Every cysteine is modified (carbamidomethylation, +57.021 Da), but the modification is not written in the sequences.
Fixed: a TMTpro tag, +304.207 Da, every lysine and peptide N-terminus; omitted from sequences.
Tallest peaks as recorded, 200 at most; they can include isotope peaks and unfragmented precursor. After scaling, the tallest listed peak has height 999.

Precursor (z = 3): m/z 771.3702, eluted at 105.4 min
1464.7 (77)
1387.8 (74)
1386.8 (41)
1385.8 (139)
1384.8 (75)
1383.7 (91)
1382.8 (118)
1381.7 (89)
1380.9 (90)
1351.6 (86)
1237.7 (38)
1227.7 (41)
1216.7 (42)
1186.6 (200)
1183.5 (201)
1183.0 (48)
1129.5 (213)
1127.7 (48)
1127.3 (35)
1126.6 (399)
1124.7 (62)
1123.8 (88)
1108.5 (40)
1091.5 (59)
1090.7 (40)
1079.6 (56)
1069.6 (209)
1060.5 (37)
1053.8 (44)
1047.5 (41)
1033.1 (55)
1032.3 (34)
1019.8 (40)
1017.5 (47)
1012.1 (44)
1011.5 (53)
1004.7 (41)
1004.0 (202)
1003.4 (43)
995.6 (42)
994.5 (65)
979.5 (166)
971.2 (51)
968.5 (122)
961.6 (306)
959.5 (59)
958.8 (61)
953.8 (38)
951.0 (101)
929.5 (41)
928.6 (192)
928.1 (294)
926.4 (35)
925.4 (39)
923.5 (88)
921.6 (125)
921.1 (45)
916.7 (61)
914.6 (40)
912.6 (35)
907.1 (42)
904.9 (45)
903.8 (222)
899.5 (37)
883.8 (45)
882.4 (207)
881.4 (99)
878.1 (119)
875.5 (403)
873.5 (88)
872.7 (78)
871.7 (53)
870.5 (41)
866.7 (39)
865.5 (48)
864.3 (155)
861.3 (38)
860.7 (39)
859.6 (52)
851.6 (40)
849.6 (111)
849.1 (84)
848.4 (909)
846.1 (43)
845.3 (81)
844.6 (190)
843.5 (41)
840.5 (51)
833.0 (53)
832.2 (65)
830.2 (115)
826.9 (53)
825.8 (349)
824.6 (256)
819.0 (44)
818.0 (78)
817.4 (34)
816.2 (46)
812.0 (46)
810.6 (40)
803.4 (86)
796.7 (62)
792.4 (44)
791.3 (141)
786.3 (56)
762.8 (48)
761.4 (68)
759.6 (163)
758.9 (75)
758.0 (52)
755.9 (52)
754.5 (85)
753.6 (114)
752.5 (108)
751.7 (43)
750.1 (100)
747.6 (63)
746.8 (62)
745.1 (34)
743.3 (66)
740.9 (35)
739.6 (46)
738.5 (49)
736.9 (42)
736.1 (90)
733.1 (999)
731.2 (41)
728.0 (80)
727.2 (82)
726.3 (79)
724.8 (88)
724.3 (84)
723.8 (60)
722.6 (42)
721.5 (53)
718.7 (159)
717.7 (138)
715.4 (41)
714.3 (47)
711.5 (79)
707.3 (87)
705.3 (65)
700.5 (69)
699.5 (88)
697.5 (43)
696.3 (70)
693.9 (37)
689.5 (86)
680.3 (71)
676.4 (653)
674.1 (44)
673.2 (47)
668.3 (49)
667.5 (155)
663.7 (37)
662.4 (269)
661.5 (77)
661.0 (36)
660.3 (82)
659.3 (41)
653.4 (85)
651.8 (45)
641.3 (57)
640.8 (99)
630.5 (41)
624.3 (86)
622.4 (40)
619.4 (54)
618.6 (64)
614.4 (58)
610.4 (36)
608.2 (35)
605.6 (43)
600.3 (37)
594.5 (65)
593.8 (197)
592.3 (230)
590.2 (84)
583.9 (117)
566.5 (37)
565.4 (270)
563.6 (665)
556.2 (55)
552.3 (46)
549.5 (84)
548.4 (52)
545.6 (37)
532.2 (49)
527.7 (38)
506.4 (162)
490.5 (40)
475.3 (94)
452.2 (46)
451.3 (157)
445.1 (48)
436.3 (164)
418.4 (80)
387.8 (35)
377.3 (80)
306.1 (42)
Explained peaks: 306.1: y(2) | 377.3: y(3) | 418.4: b(1) | 475.3: b(2) | 506.4: y(4) | 565.4: y(11)²⁺ | 593.8: y(12)²⁺ | 640.8: b(9)²⁺ | 662.4: y(6) | 667.5: y(13)²⁺ or b(10)-H2O²⁺ | 676.4: b(10)²⁺ | 705.3: b(4) | 733.1: b(11)²⁺ | 752.5: b(12)-H2O²⁺ | 791.3: y(7) | 792.4: y(7) isotope | 825.8: b(13)²⁺ | 848.4: y(8) | 875.5: b(14)²⁺ | 961.6: y(9) | 968.5: b(16)²⁺ | 979.5: b(6) | 1004.0: b(17)²⁺ | 1069.6: b(18)²⁺ | 1126.6: b(7) | 1129.5: y(11) | 1183.5: b(8) | 1186.6: y(12) | 1351.6: b(10) | 1464.7: b(11)
Hits:
  LGDDCNFGPALGEVGEAMR | 99%
Modifications: only the fixed ones; Formula: C91[13C]7H155N25[15N]2O33S2; Calculated monoisotopic mass: 2311.0898 Da; Backbone bonds with an ion: 16 of 18; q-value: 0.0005; From protein: Endophilin-A1 (Sh3gl2, Q62420); Residues: 104-122; Species: Mus musculus; Precursor neutral mass: 2311.089 Da; Order not fixed by the main ion series: C5-N6

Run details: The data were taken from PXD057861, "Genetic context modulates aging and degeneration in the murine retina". The material is from Mus musculus. Conditions of this sample: material: retina; mixed conditions: nine mouse strains at 4, 12 and 18 months, both sexes, plus pooled carrier channel. The digestion used trypsin. The spectra come from Orbitrap Eclipse, and fragmentation was by CID. MS2 resolution: low (0.5 m/z tolerance).